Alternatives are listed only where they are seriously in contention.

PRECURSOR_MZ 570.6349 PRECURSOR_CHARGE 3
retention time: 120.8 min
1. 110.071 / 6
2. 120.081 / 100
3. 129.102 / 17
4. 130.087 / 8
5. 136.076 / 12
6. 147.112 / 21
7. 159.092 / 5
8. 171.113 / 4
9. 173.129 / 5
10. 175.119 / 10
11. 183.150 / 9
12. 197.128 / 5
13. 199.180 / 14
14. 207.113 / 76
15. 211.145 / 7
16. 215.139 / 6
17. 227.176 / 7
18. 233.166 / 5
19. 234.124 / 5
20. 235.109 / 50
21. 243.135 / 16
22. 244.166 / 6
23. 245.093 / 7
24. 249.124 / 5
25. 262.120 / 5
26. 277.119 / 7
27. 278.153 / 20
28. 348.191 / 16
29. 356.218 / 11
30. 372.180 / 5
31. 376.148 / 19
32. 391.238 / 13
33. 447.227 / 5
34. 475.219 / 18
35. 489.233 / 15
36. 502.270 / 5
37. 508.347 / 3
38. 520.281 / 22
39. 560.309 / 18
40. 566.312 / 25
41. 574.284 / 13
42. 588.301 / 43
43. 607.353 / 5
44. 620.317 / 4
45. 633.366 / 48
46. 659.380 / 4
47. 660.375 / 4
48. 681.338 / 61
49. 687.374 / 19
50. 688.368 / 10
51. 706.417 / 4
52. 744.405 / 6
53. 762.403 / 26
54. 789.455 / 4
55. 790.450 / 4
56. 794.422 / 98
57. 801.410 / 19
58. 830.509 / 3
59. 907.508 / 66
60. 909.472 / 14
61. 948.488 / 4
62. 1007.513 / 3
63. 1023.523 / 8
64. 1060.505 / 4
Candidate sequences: {"LPYDVVNFEIELMK": "99%"}
Elemental formula: C80H124N16O23S
Calculated monoisotopic mass: 1708.8746 Da
Error: +4.8 ppm
Share of listed intensity explained: 49%
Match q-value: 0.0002
From protein: Dihydropyrimidine dehydrogenase [NADP(+)] (Dpyd, O89000)
Location: 236-249
Measured neutral mass: 1708.883 Da
Order not shown by the fragments: L1-P2, Y3-D4
Fragment annotation: 120.081 is imm. F; 129.102 is y1-H2O; 130.087 is y1-NH3; 136.076 is imm. Y; 147.112 is y1; 183.150 is a2; 211.145 is b2; 278.153 is y2; 356.218 is int IEL; 372.180 is int EIE; 376.148 is int PYD; 391.238 is y3; 475.219 is int PYDV; 489.233 is b4; 502.270 is y4-H2O; 520.281 is y4; 560.309 is a5; 574.284 is int PYDVV; 588.301 is b5; 633.366 is y5; 659.380 is a6; 687.374 is b6; 744.405 is y6-H2O; 762.403 is y6; 801.410 is b7; 909.472 is y7; 948.488 is b8; 1023.523 is y8; 1060.505 is b9-NH3

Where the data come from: The biological source of the sample is Rattus norvegicus. Recorded for this sample: strain: BXH6 recombinant inbred; material: liver; genotype: Tuft1 nonsense mutant. Peptides were produced with trypsin as the protease. Spectra were acquired by HCD fragmentation; the instrument was Orbitrap Exploris 480.